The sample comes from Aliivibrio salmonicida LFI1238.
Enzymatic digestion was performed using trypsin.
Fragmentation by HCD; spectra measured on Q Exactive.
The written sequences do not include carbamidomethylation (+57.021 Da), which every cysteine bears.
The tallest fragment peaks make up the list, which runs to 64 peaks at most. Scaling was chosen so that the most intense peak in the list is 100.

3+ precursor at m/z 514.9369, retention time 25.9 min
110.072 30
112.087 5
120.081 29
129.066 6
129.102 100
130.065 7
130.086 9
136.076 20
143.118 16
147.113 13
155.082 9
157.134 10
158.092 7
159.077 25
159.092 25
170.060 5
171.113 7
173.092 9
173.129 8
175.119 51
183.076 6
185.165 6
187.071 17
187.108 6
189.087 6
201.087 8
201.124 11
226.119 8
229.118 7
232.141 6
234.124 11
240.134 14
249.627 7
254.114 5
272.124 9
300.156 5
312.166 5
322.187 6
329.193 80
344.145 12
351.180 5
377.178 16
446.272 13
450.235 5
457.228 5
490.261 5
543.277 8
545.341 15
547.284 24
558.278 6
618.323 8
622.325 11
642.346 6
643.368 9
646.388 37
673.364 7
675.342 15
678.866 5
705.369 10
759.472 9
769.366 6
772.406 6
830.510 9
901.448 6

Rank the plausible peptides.
DALKDVEEKWPGR
Confidence: 99%

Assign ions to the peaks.
y1 at 175.119, y2 at 232.141, y3 at 329.193, y5 at 643.368, y5^2+ at 322.187, y6 at 772.406, y7 at 901.448, y9^2+ at 558.278, y10^2+ at 622.325, y11^2+ at 678.866, b2 at 187.071, b3 at 300.156, b5 at 543.277, b6 at 642.346, y1-NH3 at 158.092, y3-NH3 at 312.166, y4-NH3^2+ at 249.627, a2 at 159.077, int DVE at 344.145, imm R-NH3 at 112.087, imm W at 159.092
Likely also present: EAALTVSALR (2+, m/z 515.80): b2 at 201.087, b3 at 272.124, y4 at 446.272, y5 at 545.341, y6 at 646.388, y7 at 759.472, y8 at 830.510